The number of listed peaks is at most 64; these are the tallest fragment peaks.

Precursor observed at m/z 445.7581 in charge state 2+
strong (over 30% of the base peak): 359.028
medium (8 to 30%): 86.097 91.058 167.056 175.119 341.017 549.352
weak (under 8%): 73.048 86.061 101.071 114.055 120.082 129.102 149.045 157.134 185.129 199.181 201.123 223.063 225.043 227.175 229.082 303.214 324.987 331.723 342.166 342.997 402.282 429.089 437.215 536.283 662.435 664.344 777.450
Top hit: [Acetyl]-ADIFVKR
How sure: low, 60%
Runners-up: [Acetyl]-ADLFVKR - very low, 35%
These differ only by I and L, which have the same mass.
Fragment matches (first sequence): Imm-L/I 86.097 | y4+ 549.352 | y1+ 175.119 | y3+ 402.282 | Imm-F 120.082 | b1+ 114.055 | y5+ 662.435 | b2+ 229.082 | b3+ 342.166 | y5++ 331.723 | a1+ 86.061 | y2+ 303.214

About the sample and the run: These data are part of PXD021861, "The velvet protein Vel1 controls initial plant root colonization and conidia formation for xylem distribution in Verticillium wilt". The sample comes from Verticillium dahliae JR2. The sample: strain: JR2; material: mycelium; medium: potato dextrose medium; time: 72 h growth; extract: GFP-Trap affinity pull-down. Protein cleavage by trypsin. The data come from Q Exactive HF. Where isotope peaks gave a fragment's charge, it was converted to its singly charged m/z.